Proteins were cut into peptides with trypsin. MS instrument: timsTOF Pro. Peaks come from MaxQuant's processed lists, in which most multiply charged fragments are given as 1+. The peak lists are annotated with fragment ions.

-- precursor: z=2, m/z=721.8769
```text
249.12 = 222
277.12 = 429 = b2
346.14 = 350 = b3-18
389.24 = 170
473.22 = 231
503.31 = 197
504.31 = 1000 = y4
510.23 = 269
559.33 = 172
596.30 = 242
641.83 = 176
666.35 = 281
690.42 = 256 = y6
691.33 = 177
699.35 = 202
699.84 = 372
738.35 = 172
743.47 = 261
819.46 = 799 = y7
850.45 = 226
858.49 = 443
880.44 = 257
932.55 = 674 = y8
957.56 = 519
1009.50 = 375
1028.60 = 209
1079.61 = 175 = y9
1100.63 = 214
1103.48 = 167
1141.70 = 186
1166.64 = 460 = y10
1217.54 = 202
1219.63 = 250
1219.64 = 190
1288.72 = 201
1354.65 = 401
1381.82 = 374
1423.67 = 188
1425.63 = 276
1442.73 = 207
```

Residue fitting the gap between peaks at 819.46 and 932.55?
For a gap of 113.09, the match is leucine or isoleucine (L/I), with residue mass 113.08.

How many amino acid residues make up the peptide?
Residue count: 12.

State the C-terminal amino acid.
K (lysine).

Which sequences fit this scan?
FESFIESVPLFK
ID confidence: firm